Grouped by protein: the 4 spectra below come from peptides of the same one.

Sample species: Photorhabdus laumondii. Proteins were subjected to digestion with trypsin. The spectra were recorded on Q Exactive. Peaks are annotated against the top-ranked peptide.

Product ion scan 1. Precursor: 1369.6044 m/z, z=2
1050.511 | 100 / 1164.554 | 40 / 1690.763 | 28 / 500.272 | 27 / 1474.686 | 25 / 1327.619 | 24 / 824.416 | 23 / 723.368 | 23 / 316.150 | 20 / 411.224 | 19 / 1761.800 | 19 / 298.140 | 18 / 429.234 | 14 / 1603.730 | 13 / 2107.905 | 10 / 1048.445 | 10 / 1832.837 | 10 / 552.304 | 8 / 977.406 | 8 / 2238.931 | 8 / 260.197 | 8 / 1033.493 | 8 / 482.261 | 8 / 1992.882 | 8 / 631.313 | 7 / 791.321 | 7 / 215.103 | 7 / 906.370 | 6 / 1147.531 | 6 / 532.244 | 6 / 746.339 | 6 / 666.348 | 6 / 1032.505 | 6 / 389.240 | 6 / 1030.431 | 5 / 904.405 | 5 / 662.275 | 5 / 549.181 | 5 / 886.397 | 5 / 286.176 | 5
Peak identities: 260.197 (y_2), 389.240 (y_3), 552.304 (y_4), 666.348 (y_5), 723.368 (y_6), 824.416 (y_7), 1050.511 (y_9), 1164.554 (y_10), 1327.619 (y_11), 1474.686 (y_12), 1603.730 (y_13), 1690.763 (y_14), 1761.800 (y_15), 1832.837 (y_16), 1992.882 (y_17), 2107.905 (y_18), 2238.931 (y_19), 215.103 (b_2), 316.150 (b_3), 429.234 (b_4), 500.272 (b_5), 631.313 (b_6), 746.339 (b_7), 906.370 (b_8), 977.406 (b_9), 1048.445 (b_10), 1032.505 (y_9-H2O), 1033.493 (y_9-NH3), 1147.531 (y_10-NH3), 298.140 (b_3-H2O), 411.224 (b_4-H2O), 482.261 (b_5-H2O), 1030.431 (b_10-H2O), 286.176 (internal TLA), 662.275 (internal PETGNY)
ID: DVTLAMDC(+57.02)AASEFYNPETGNYELK
Probability correct: 0.99
Could also be: none

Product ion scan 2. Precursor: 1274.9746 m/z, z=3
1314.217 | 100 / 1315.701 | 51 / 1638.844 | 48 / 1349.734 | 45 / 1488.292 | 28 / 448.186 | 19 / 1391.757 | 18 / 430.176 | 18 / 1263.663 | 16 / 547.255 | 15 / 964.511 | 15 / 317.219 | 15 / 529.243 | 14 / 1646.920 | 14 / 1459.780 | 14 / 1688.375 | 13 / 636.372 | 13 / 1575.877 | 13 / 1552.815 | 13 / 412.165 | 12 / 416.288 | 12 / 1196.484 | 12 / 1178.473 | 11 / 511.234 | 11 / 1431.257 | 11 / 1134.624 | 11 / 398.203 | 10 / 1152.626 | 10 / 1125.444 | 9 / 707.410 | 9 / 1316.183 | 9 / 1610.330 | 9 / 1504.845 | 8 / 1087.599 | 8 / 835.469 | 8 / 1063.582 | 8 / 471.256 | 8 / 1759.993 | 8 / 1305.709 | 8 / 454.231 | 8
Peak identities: 317.219 (y_3), 416.288 (y_4), 636.372 (y_6), 707.410 (y_7), 835.469 (y_8), 964.511 (y_9), 1063.582 (y_10), 1134.624 (y_11), 1263.663 (y_12), 1391.757 (y_13), 1504.845 (y_14), 1575.877 (y_15), 1646.920 (y_16), 1759.993 (y_17), 1087.599 (y_22(2+)), 1314.217 (y_26(2+)), 1349.734 (y_27(2+)), 1431.257 (y_28(2+)), 1459.780 (y_29(2+)), 1488.292 (y_30(2+)), 1552.815 (y_31(2+)), 1610.330 (y_32(2+)), 1638.844 (y_33(2+)), 1688.375 (y_34(2+)), 448.186 (b_5), 547.255 (b_6), 1125.444 (b_12), 1196.484 (b_13), 1305.709 (y_26-NH3(2+)), 430.176 (b_5-H2O), 529.243 (b_6-H2O), 1178.473 (b_13-H2O), 454.231 (internal PNLE)
ID: GMSTAVGDEGGYAPNLESNAAALAAIKEAVEQAGYVLGK
Probability correct: 0.99
Could also be: none

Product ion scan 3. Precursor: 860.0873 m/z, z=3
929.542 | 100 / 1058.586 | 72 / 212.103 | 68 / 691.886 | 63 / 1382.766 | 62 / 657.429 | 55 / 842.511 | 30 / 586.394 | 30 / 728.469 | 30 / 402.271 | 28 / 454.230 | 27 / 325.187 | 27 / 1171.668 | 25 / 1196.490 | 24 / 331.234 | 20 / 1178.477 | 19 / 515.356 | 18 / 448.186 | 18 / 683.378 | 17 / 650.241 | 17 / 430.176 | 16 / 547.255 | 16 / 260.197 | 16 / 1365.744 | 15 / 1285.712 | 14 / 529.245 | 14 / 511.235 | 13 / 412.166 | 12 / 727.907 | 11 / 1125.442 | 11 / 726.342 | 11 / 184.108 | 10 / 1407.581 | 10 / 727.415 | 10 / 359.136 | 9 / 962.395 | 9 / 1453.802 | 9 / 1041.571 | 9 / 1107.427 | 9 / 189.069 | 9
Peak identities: 260.197 (y_2), 331.234 (y_3), 402.271 (y_4), 515.356 (y_5), 586.394 (y_6), 657.429 (y_7), 728.469 (y_8), 842.511 (y_9), 929.542 (y_10), 1058.586 (y_11), 1171.668 (y_12), 1285.712 (y_13), 1382.766 (y_14), 691.886 (y_14(2+)), 1453.802 (y_15), 189.069 (b_2), 448.186 (b_5), 547.255 (b_6), 962.395 (b_11), 1196.490 (b_13), 1407.581 (b_15), 1365.744 (y_14-NH3), 683.378 (y_14-NH3(2+)), 359.136 (b_4-H2O), 430.176 (b_5-H2O), 529.245 (b_6-H2O), 1178.477 (b_13-H2O), 184.108 (internal PN-CO), 212.103 (internal PN), 325.187 (internal PNL), 454.230 (internal PNLE)
ID: GMSTAVGDEGGYAPNLESNAAALAAIK
Probability correct: 0.99
Could also be: none

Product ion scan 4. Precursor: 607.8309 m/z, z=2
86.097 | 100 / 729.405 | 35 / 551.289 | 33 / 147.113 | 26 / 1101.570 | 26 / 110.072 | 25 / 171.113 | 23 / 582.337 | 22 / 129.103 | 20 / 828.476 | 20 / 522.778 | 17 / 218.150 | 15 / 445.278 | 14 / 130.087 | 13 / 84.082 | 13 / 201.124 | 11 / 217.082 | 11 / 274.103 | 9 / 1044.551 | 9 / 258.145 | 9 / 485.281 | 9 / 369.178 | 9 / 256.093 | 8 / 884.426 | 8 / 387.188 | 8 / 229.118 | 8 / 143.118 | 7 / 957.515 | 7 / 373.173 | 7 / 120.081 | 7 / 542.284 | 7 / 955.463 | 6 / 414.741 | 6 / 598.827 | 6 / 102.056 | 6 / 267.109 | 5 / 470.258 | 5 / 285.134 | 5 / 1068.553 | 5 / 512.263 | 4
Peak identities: 147.113 (y_1), 218.150 (y_2), 445.278 (y_4), 582.337 (y_5), 729.405 (y_6), 828.476 (y_7), 414.741 (y_7(2+)), 957.515 (y_8), 1044.551 (y_9), 522.778 (y_9(2+)), 1101.570 (y_10), 551.289 (y_10(2+)), 171.113 (b_2), 258.145 (b_3), 387.188 (b_4), 884.426 (b_8), 1068.553 (b_10), 129.103 (y_1-H2O), 130.087 (y_1-NH3), 201.124 (y_2-NH3), 470.258 (y_8-H2O(2+)), 542.284 (y_10-H2O(2+)), 369.178 (b_4-H2O), 143.118 (a_2), 598.827 (precursor-H2O(2+)), 217.082 (internal SE), 229.118 (internal EV), 256.093 (internal GSE-H2O), 274.103 (internal GSE), 285.134 (internal FH), 373.173 (internal GSEV), 512.263 (internal FHNL), 84.082 (immonium K-NH3), 86.097 (immonium L/I), 102.056 (immonium E), 110.072 (immonium H), 120.081 (immonium F)
ID: IGSEVFHNLAK
Probability correct: 0.99
Could also be: none

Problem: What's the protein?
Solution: Enolase (eno, Q7N835).

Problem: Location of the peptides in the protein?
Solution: IGSEVFHNLAK (185-195), GMSTAVGDEGGYAPNLESNAAALAAIK (201-227), GMSTAVGDEGGYAPNLESNAAALAAIKEAVEQAGYVLGK (201-239), DVTLAMDCAASEFYNPETGNYELK (240-263).

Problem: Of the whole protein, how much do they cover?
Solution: Sequence coverage is 17% (74 of 433 residues).